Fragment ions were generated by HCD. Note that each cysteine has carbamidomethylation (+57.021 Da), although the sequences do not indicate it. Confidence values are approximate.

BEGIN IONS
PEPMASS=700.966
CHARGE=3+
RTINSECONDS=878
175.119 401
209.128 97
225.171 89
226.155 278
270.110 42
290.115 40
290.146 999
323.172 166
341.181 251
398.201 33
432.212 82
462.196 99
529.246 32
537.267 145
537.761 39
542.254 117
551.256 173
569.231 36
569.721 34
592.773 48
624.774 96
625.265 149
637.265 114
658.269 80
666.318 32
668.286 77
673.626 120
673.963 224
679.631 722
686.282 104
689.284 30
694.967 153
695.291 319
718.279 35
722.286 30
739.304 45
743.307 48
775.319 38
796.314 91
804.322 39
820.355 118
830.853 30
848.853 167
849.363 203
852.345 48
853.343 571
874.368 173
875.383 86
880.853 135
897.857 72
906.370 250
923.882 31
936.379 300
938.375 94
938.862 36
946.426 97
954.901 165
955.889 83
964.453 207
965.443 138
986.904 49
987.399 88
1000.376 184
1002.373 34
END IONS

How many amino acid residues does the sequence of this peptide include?
22 residues in total.

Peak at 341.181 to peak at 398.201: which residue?
gap=57.020; residue=glycine (G); residue mass=57.021

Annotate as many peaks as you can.
y_1 at 175.12 | y_2 at 290.15 | y_4 at 462.20 | y_5 at 625.27 | y_6 at 739.30 | y_7 at 796.31 | y_8 at 853.34 | y_9 at 1000.38 | y_10 2+ at 569.23 | y_14 2+ at 718.28 | y_16 2+ at 775.32 | y_18 2+ at 852.35 | y_19 2+ at 880.85 | y_20 2+ at 938.38 | y_21 2+ at 986.90 | y_21 3+ at 658.27 | b_2 at 226.16 | b_3 at 341.18 | b_4 at 398.20 | b_8 at 666.32 | b_12 at 964.45 | b_13 2+ at 551.26 | b_14 2+ at 624.77 | b_18 2+ at 820.36 | b_19 2+ at 848.85 | b_20 2+ at 906.37 | y_6-NH3 at 722.29 | y_9-CH4SO at 936.38 | y_14-CH4SO 2+ at 686.28 | y_16-CH4SO 2+ at 743.31 | y_21-CH4SO 2+ at 954.90 | b_2-NH3 at 209.13 | b_3-H2O at 323.17 | b_12-H2O at 946.43 | b_13-H2O 2+ at 542.25 | b_20-NH3 2+ at 897.86 | prec-CH4SO 3+ at 679.63 | prec-H2O 3+ at 694.97 | prec-NH3 3+ at 695.29 | int. PDG at 270.11 | y_21 2+ isotope at 987.40

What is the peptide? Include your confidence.
KPDGPGGGPGGSHM(ox)GGNYGDDR [firm]